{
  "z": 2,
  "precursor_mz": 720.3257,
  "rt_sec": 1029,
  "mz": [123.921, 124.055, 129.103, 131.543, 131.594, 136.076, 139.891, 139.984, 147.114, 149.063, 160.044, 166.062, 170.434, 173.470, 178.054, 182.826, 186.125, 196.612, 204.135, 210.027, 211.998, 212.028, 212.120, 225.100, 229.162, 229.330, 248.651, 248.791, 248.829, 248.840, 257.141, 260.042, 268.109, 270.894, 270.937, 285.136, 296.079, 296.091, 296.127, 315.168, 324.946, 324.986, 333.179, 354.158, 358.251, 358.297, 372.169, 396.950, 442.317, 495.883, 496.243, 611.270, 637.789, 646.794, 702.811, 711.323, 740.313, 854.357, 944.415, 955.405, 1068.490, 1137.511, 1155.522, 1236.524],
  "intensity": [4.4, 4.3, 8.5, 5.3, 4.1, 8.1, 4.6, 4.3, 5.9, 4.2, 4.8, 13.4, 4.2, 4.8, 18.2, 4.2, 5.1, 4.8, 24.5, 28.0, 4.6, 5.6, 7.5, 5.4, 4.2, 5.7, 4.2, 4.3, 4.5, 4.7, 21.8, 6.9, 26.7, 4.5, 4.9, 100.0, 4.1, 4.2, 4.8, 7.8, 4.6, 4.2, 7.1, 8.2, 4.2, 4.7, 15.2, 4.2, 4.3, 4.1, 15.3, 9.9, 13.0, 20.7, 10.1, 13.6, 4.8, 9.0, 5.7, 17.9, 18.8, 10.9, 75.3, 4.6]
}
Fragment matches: 129.103 is y1-H2O, 136.076 is imm Y, 147.114 is y1, 186.125 is y2-H2O, 204.135 is y2, 225.100 is HS internal, 257.141 is a2, 285.136 is b2, 315.168 is y3-H2O, 333.179 is y3, 354.158 is b3-H2O, 372.169 is b3, 496.243 is y4, 611.270 is y5, 637.789 is y11-H2O 2+, 646.794 is y11 2+, 711.323 is precursor-H2O 2+, 740.313 is y6, 854.357 is y7, 944.415 is b8, 955.405 is y8, 1068.490 is y9, 1137.511 is y10-H2O, 1155.522 is y10, 1236.524 is b10
Proposed peptide: FHSLTNEDYEGK
Estimated confidence: firm
PTMs: none | Molecular formula: C63H90N16O23 | Calculated mass: 1438.6365 Da | Mass error: +0.3 ppm | Explained intensity: 63% | Backbone bonds with an ion: 11 of 11 | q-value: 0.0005 | Protein: Chaperone protein HtpG (HtpG, Q1PZN3) | Location: 52-63 | Protein's organism: Kuenenia stuttgartiensis | Observed mass: 1438.637 Da | Order not shown by the fragments: none

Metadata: Source organism: Candidatus Kuenenia stuttgartensis. Conditions of this sample: run type: fraction series; strain: CSTR1; material: cell extract; extract: size exclusion fraction F17 (0.5 mL); fraction: F17. Digestion was done with trypsin. Instrument: Orbitrap Fusion (fragmentation by HCD).